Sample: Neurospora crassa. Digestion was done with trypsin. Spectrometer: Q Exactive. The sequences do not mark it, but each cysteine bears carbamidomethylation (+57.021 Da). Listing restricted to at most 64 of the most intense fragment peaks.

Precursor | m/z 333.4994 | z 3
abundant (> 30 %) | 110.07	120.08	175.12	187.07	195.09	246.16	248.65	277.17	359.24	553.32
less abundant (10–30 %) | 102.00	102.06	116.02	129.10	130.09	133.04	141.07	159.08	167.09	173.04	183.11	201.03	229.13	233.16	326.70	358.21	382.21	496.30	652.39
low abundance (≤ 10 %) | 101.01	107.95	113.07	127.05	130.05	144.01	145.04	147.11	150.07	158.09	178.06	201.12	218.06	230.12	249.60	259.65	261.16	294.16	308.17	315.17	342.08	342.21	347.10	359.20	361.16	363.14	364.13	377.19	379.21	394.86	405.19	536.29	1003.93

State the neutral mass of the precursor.
997.476 Da [(m/z − 1.00728) × 3].

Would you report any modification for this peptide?
No, nothing to report.

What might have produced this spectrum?
1) CGEVGHIAR (99%)

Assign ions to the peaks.
110.07 imm. H
359.24 y3
553.32 y5
248.65 y4^2
277.17 y5^2
246.16 y2
175.12 y1
195.09 int. GH
187.07 int. GE
133.04 a1
159.08 int. GE-CO
102.06 imm. E
326.70 y6^2
167.09 int. GH-CO
652.39 y6
496.30 y4
382.21 y7-H2O^2
229.13 y2-NH3
158.09 y1-NH3
308.17 int. GHI
218.06 b2
294.16 int. VGH
536.29 y5-NH3
347.10 b3
342.21 y3-NH3
379.21 int. GHIA

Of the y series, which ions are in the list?
y1, y2, y3, y4, y5 and y6.

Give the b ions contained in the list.
b2 and b3.